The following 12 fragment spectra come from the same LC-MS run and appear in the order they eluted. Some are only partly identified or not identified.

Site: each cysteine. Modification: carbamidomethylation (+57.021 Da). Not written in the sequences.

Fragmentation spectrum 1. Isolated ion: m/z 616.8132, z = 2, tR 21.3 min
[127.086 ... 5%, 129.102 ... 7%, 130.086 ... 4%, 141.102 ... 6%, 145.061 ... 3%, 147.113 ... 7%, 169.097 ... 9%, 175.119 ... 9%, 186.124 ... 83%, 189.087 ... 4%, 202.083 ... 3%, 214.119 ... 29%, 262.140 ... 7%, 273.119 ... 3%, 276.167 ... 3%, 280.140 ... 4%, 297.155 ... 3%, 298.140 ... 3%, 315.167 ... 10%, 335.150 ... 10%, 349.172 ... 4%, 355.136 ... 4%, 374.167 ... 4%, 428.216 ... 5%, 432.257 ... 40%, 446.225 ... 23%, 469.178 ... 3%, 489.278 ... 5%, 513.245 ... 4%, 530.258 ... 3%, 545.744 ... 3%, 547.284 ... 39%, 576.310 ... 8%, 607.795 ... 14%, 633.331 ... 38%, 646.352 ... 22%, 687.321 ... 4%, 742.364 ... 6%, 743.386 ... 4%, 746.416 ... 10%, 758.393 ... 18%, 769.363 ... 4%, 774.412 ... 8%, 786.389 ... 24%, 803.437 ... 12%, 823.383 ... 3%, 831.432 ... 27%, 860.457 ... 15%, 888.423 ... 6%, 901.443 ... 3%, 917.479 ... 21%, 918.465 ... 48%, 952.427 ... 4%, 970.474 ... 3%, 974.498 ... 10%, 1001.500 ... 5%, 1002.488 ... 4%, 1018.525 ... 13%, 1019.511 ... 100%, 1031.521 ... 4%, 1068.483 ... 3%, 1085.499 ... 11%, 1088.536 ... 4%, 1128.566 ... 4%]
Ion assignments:
145.06  int SG
175.12  y1
186.12  a2
189.09  int TS
214.12  b2
273.12  int SGQ
276.17  y2
297.16  b3-H2O
298.14  b3-NH3
315.17  b3
374.17  int TSGQ
432.26  y4
530.26  y5-NH3
547.28  y5
646.35  y6
774.41  y7
831.43  y8
901.44  y9-NH3
918.47  y9
1001.50  y10-H2O
1002.49  y10-NH3
1019.51  y10
Peptide call: NVTSGQVN(deam)GVTR - firm
PTMs: deamidation on N8; Elemental formula: C49H85N17O20; Error: -3.1 ppm; From protein: PA14 domain-containing protein (Fjoh_0806, A5FLT6); Position in protein: 563-574; Precursor neutral mass: 1231.612 Da

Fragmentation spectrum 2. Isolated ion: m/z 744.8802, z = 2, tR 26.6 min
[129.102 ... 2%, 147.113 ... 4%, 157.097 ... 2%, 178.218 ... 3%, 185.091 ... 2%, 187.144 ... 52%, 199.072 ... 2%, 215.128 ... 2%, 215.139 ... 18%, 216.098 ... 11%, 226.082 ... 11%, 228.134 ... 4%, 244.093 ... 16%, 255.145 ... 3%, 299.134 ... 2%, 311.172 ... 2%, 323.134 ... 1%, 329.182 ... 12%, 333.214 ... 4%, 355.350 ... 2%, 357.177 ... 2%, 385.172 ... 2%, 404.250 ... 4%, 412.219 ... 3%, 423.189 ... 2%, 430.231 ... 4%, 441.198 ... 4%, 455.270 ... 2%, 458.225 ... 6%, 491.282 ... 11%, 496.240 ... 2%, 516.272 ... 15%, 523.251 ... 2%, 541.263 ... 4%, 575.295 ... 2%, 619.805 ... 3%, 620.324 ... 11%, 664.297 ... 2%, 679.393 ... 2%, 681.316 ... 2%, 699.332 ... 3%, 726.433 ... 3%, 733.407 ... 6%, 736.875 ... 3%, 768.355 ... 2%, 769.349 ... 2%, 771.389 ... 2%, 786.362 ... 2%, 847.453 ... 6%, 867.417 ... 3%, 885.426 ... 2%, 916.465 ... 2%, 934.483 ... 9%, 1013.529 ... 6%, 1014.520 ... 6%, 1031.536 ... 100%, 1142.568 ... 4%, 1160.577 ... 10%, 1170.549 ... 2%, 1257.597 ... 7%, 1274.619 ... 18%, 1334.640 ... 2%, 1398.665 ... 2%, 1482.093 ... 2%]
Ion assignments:
129.10  y1-H2O
147.11  y1
157.10  int PS-CO
185.09  int PS
187.14  a2
215.14  b2
216.10  int NE-CO
226.08  int NE-H2O
228.13  int LN
244.09  int NE
299.13  int PSN
311.17  b3-H2O
329.18  b3
333.21  y3
357.18  int LNE
404.25  y4
412.22  int PSNL
430.23  a4
441.20  b4-NH3
458.23  b4
491.28  y5
516.27  y10++
541.26  int PSNLE
620.32  y6
733.41  y7
847.45  y8
916.47  y9-H2O
934.48  y9
1013.53  y10-H2O
1031.54  y10
1142.57  y11-H2O
1160.58  y11
1257.60  y12-NH3
1274.62  y12
Peptide call: TLNEPSNLESASVK - firm
PTMs: none; Elemental formula: C62H105N17O25; Error: -0.6 ppm; From protein: DUF3857 domain-containing protein (Fjoh_1568, A5FJM6); Position in protein: 71-84; Precursor neutral mass: 1487.746 Da

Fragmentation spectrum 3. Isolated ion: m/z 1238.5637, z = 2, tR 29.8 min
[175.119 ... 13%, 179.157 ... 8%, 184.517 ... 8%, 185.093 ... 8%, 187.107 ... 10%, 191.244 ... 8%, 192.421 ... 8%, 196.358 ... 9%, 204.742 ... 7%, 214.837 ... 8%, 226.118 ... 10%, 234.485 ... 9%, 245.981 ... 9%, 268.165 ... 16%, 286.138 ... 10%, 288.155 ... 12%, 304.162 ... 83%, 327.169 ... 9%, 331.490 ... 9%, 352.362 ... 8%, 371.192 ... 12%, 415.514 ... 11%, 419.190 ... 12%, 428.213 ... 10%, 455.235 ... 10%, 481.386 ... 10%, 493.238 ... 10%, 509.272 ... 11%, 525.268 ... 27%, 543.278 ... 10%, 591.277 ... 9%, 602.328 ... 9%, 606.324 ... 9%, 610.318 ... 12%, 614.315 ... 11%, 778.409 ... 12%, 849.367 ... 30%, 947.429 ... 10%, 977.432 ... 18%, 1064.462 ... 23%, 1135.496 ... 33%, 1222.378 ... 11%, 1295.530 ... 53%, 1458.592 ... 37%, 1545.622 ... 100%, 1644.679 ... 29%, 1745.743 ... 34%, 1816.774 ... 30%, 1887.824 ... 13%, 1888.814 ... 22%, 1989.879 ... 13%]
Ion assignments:
175.12  y1
187.11  b2
268.17  b3-H2O
288.16  int SVT
304.16  y2
419.19  y3
591.28  y5
849.37  y8
977.43  y9
1064.46  y10
1135.50  y11
1295.53  y12
1458.59  y13
1545.62  y14
1644.68  y15
1745.74  y16
1816.77  y17
1887.82  y18
1888.81  y18 isotope
Peptide call: VSVTTTAATVSYCASQGNSTADER - firm
PTMs: only the fixed ones; Elemental formula: C99H162N30O42S; Error: -2.2 ppm; From protein: Peptidase family M4, thermolysin (Fjoh_0886, A5FLJ5); Position in protein: 681-704; Precursor neutral mass: 2475.113 Da

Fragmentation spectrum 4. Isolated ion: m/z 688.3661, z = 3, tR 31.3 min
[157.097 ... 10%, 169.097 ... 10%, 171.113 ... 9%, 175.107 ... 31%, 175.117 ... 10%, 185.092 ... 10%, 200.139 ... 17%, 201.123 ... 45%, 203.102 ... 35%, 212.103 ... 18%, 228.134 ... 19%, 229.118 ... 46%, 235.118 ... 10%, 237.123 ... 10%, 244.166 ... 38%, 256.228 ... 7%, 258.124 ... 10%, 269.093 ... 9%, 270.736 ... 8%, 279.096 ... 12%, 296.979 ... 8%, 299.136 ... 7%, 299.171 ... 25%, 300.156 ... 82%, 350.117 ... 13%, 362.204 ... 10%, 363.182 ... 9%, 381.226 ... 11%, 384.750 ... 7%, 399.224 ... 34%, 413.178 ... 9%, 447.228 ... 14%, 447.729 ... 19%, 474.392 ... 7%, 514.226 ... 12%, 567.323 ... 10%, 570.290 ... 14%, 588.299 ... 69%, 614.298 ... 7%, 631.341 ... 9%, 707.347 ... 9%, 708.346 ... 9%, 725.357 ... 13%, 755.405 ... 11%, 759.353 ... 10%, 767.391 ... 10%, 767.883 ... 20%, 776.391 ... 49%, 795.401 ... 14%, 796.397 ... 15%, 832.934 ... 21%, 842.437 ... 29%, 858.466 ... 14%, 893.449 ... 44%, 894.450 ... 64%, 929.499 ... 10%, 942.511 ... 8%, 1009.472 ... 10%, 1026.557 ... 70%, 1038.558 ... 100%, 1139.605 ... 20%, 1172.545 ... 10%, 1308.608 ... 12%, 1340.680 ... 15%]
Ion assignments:
171.11  int AV
201.12  a2
212.10  int PN
229.12  b2
235.12  int HP
244.17  y2
299.14  int PNS
300.16  b3
381.23  y3
399.22  b4
413.18  int PNSN
514.23  int PNSNT
567.32  y5
755.41  y7
767.39  y15-H2O++
767.88  y15-NH3++
776.39  y15++
832.93  y16++
842.44  y8
1038.56  y10
1139.61  y11
1340.68  y13
Peptide call: N(deam)LAVLPNSNTPVSSTSVHPK - good
PTMs: deamidation on N1; Elemental formula: C89H147N25O31; Error: +3.4 ppm; From protein: T9SS type B sorting domain-containing protein (Fjoh_4934, A5FA40); Position in protein: 176-195; Precursor neutral mass: 2062.076 Da

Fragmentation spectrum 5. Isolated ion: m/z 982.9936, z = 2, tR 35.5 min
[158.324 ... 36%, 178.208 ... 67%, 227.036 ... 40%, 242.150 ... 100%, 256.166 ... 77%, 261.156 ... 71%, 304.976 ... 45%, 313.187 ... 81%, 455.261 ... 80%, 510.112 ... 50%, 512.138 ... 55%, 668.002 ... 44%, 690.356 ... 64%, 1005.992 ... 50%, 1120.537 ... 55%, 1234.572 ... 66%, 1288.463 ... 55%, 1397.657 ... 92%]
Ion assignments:
242.15  int LQ
256.17  b3
261.16  y2
313.19  int ALQ
455.26  b5
690.36  y5
1120.54  y10
1234.57  y11
1397.66  y12
Peptide call: AALQALYNSTNGANW(ox)INK - tentative
Precursor neutral mass: 1963.973 Da

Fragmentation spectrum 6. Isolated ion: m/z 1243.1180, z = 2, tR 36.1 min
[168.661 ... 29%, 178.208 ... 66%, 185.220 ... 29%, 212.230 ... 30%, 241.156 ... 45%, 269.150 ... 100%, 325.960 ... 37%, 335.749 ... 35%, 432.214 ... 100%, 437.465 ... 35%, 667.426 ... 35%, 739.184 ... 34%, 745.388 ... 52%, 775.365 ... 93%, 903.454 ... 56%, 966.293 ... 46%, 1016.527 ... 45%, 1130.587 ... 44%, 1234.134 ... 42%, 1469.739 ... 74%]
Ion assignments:
241.16  a2
269.15  b2
432.21  b3
745.39  y7
775.37  b7
903.45  y9
1130.59  y11
1469.74  y14
Peptide call: (+26)-ELYASNALQTTHNLSAQGNLGEK - tentative
Precursor neutral mass: 2484.221 Da

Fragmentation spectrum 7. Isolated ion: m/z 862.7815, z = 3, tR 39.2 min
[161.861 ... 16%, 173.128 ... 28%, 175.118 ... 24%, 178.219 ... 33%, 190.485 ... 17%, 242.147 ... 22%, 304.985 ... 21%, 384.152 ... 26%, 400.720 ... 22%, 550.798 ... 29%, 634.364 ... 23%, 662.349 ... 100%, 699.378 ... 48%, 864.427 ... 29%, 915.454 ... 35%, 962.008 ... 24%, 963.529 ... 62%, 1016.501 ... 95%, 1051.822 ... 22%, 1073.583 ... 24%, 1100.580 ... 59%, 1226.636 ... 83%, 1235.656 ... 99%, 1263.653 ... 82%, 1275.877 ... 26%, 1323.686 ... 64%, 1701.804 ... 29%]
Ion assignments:
175.12  y1
550.80  b10++
662.35  y12++
699.38  y6
915.45  y8
963.53  b9
1016.50  y9
1100.58  b10
1226.64  y11
1235.66  a11
1263.65  b11
1323.69  y12
Peptide call: EGN(-nh3)SILRPIHYPPITSEPENAIR - speculative
Precursor neutral mass: 2585.323 Da

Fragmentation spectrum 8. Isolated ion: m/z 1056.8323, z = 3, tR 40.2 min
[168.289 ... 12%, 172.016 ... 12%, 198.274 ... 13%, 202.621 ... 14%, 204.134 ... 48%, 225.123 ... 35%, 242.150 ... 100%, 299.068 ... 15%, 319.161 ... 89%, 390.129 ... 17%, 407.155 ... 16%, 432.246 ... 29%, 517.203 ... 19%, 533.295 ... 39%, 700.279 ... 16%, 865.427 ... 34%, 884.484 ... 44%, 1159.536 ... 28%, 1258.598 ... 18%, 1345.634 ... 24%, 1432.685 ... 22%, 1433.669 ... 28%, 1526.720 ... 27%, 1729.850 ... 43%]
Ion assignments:
204.13  y2
225.12  b2-NH3
242.15  b2
319.16  y3
407.16  int QYD
432.25  y4
533.30  y5
865.43  y16++
884.48  y8
1159.54  y10
1258.60  y11
1345.63  y12
1432.69  y13
1729.85  y16
Peptide call: IQYDQGGSLENFSPSLSSVCDHTITLN(deam)GK - good
PTMs: deamidation on N27; Elemental formula: C135H210N36O50S; Error: +1.1 ppm; From protein: YD repeat protein (Fjoh_2667, A5FDH9); Position in protein: 279-307; Precursor neutral mass: 3167.475 Da

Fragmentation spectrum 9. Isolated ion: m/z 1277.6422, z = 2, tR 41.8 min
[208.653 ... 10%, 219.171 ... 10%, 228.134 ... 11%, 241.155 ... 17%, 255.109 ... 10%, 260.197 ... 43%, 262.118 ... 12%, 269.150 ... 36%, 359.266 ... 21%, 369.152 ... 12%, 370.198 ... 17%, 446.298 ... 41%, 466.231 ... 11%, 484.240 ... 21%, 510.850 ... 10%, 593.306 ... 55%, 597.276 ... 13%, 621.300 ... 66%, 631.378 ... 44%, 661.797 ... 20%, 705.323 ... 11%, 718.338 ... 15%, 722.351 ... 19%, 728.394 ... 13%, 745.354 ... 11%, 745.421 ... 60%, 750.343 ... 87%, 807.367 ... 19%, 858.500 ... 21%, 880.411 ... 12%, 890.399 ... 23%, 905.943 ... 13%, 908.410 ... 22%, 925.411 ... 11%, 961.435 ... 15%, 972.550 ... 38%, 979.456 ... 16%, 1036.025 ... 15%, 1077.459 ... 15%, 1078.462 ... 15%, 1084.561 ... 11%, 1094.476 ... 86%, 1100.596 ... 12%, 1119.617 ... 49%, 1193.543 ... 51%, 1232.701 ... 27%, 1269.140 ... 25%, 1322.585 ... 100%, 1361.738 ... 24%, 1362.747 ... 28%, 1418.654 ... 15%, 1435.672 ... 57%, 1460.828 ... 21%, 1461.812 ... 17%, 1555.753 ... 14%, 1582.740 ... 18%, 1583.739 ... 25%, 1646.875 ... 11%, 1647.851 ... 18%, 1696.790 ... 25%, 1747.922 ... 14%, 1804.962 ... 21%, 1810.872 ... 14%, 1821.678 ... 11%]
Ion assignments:
228.13  int NI
241.16  a2
260.20  y2
262.12  int FN
269.15  b2
359.27  y3
370.20  b3
446.30  y4
466.23  b4-H2O
484.24  b4
593.31  a5
597.28  b11++
621.30  b5
631.38  y6
661.80  b12++
718.34  b13++
722.35  a6
728.39  y7-NH3
745.42  y7
750.34  b6
807.37  b7
858.50  y8
880.41  a8
890.40  b8-H2O
908.41  b8
961.44  b9-H2O
972.55  y9
979.46  b9
1036.03  y19++
1077.46  b10-NH3
1078.46  b10-NH3 isotope
1094.48  b10
1119.62  y10
1193.54  b11
1232.70  y11
1269.14  prec-NH3++
1322.59  b12
1361.74  y12
1362.75  y12 isotope
1418.65  b13-NH3
1435.67  b13
1582.74  b14
1583.74  b14 isotope
1646.88  y15
1696.79  b15
1747.92  y16
Peptide call: (+26)-IETNHEGTADVEIFNINGQSVLK - good
PTMs: an acetaldehyde adduct on the N-terminus; Error: -0.5 ppm; From protein: Candidate beta-glycosidase glycoside hydrolase family 5 (Fjoh_1905, A5FIN0); Position in protein: 652-674; Precursor neutral mass: 2553.270 Da

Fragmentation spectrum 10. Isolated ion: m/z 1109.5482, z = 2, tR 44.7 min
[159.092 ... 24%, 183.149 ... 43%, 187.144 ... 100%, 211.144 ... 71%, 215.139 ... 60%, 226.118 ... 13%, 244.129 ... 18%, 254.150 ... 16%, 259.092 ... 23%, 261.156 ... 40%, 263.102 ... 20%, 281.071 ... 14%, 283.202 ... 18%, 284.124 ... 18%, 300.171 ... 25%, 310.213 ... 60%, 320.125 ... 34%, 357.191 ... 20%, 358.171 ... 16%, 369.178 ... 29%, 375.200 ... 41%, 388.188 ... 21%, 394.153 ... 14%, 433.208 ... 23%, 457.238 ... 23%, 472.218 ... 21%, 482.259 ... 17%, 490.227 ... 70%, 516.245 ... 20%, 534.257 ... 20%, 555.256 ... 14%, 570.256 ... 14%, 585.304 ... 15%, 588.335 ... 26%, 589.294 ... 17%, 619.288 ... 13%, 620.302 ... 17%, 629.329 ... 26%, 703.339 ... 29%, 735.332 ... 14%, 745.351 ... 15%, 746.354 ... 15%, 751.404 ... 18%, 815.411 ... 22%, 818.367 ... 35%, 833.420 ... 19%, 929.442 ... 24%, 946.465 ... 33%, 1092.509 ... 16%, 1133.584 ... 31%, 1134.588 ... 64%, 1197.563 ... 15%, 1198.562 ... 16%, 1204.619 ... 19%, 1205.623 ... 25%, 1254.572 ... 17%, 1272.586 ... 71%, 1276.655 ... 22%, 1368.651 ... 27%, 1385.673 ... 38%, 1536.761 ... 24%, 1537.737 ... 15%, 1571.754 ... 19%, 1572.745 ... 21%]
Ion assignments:
159.09  imm. W
187.14  a2
215.14  b2
244.13  y2-NH3
261.16  y2
263.10  int FD
300.17  int LW
320.13  int FDG
357.19  y3-H2O
358.17  y3-NH3
375.20  y3
433.21  int LFDG
457.24  int KDNV
472.22  y4-H2O
490.23  y4
516.25  b5-H2O
534.26  b5
570.26  int YYKD
589.29  y5
629.33  b6-H2O
703.34  y6
815.41  b13++
818.37  y7
833.42  b7
929.44  y8-NH3
946.47  y8
1254.57  y10-H2O
1272.59  y10
1368.65  y11-NH3
1385.67  y11
1571.75  y12
1572.75  y12 isotope
Peptide call: TLFDGLWLYYKDNVN(deam)NNK - firm
PTMs: deamidation on N15; Elemental formula: C103H148N24O31; Error: +3.4 ppm; From protein: cellulase (Fjoh_1022, A5FL64); Position in protein: 92-109; Precursor neutral mass: 2217.082 Da

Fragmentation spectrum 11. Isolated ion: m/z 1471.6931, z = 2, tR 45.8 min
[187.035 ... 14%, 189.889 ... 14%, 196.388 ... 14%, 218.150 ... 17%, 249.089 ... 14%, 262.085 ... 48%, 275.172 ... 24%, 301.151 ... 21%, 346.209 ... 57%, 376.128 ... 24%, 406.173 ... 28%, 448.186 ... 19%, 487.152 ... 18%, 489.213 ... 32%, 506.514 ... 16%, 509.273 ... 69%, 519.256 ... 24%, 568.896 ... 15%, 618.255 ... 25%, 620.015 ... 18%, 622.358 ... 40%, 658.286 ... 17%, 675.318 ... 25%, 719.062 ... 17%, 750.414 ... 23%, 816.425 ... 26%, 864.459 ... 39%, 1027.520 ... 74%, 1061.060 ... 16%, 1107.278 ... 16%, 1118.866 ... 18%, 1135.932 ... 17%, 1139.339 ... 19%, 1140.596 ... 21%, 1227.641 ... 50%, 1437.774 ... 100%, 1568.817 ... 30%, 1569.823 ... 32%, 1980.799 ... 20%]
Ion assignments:
218.15  y2
262.09  int NM(ox)
275.17  y3
301.15  b3
346.21  y4
376.13  int NM(ox)N
406.17  int YNQ
448.19  b4
489.21  int NM(ox)NL
509.27  y5
519.26  int IYNQ
622.36  y6
658.29  b6-NH3
675.32  b6
750.41  y7
864.46  y8
1027.52  y9
1140.60  y10
1227.64  y11
1437.77  y13
1568.82  y14
1569.82  y14 isotope
Peptide call: SVNM(ox)NLEYNYEMPISIYNQIYAGAK at M+1 - firm
PTMs: oxidation on M4; Elemental formula: C131H197N31O42S2; From protein: Hypothetical lipoprotein (Fjoh_1394, A5FK45); Position in protein: 144-168; Precursor neutral mass: 2941.372 Da (M+1 peak)

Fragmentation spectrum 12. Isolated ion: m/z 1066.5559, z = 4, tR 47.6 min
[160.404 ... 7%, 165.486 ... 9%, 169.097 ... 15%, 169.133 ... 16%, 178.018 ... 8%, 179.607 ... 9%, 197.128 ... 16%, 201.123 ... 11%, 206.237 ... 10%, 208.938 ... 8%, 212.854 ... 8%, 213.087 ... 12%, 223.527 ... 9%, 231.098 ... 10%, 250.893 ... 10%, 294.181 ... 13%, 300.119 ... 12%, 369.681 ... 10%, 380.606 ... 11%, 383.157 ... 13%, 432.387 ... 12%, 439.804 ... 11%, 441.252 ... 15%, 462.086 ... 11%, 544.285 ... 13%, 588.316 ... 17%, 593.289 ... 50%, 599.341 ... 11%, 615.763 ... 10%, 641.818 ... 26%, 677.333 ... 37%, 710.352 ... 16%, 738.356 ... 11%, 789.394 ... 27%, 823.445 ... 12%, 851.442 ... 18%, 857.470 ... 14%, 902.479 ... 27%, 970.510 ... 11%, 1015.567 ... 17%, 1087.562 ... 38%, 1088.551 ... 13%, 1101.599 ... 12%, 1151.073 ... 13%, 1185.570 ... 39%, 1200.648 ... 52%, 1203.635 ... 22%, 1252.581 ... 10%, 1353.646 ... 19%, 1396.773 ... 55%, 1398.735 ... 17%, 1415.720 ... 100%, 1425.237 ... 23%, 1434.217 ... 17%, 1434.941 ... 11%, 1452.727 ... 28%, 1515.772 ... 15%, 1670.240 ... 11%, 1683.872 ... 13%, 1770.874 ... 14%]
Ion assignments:
169.10  int PA
169.13  int PV-CO
197.13  int PV
201.12  int TV
213.09  int PD
231.10  int ET
294.18  y2
300.12  int PDS
441.25  y3
544.29  b10++
588.32  y4
789.39  y6
857.47  b8
902.48  y7
1015.57  y8
1087.56  b10
1200.65  b11
1203.64  y10
1396.77  b13
1415.72  y12
1425.24  y26-H2O++
1434.22  y26++
Peptide call: KVKN(deam)GETVTEIPVPPFTASHIGYNPAVPDSTLLSNFFFK - fair
Precursor neutral mass: 4262.194 Da

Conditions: The sample material stems from Flavobacterium johnsoniae UW101. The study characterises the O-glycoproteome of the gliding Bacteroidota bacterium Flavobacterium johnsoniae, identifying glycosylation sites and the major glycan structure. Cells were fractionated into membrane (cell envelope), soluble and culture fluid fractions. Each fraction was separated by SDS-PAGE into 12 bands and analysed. Sample conditions: strain: UW101; extract: SDS-PAGE gel bands, trypsin digest. Digestion was done with trypsin. The instrument was Orbitrap Fusion Lumos.